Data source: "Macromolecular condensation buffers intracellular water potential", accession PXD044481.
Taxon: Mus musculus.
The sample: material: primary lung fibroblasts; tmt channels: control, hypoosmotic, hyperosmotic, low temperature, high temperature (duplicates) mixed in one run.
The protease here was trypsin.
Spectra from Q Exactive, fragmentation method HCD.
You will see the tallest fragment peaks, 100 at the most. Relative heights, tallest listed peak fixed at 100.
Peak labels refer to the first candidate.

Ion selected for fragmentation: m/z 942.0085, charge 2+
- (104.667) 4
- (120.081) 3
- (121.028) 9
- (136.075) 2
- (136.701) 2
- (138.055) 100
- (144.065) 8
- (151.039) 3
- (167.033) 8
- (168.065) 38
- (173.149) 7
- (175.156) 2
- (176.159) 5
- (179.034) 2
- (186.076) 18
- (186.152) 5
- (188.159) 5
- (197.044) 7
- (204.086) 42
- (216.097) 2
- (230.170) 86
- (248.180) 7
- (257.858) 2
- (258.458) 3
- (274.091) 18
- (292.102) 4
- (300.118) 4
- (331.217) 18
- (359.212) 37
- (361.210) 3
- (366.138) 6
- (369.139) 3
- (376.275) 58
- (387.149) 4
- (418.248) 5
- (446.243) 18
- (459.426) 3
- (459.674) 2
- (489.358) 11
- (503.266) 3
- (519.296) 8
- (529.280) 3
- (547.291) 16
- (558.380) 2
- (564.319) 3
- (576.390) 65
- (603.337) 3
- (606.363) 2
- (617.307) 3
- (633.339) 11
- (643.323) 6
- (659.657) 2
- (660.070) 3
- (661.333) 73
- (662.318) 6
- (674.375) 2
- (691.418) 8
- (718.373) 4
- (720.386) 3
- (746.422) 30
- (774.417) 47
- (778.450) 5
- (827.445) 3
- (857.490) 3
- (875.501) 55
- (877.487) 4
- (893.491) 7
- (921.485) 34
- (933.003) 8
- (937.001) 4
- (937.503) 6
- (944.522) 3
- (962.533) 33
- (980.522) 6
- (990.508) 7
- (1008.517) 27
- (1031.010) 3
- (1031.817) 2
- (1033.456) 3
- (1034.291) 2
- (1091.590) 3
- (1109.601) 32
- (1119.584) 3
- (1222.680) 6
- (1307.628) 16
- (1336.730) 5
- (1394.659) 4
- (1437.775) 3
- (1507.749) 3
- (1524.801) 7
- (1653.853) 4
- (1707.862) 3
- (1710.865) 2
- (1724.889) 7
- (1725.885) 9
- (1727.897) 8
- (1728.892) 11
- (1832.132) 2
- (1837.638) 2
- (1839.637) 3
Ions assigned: 376.275 y1 +K[TMT6plex], 489.358 y2 +L, 576.390 y3 +S, 691.418 y4 +D, 778.450 y5 +S, 875.501 y6 +P, 962.533 y7 +S, 1109.601 y8 +F, 1222.680 y9 +I, 1336.730 y10 +N, 1437.775 y11 +T, 1524.801 y12 +S, 359.212 b1 +[TMT6plex]-E, 446.243 b2 +S, 547.291 b3 +T, 661.333 b4 +N, 774.417 b5 +I, 921.485 b6 +F, 1008.517 b7 +S, 1307.628 b10 +PSD, 1394.659 b11 +S, 1507.749 b12 +L, 558.380 y3-18, 857.490 y6-18, 944.522 y7-18, 1091.590 y8-18, 603.337 y9-17^2, 529.280 b3-18, 643.323 b4-18, 990.508 b7-18, 331.217 a1, 418.248 a2, 519.296 a3, 633.339 a4, 746.422 a5, 893.491 a6, 980.522 a7, 933.003 parent-18^2, 216.097 internal TN, 300.118 internal PSD, 387.149 internal SPSD, 120.081 Imm-F, 230.170 whole tag
Proposed sequence: [TMT6plex]-ESTNIFSPSDSLK[TMT6plex] (99%)
PTMs: a TMT 6/10/11-plex tag on the N-terminus and a TMT 6/10/11-plex tag on K13
Formula: C77[13C]8H137N17[15N]2O28
Precursor mass error: -3.5 ppm
From protein: Ataxin-10 (Atxn10, P28658)
Protein positions: 346-358
Precursor neutral mass: 1882.002 Da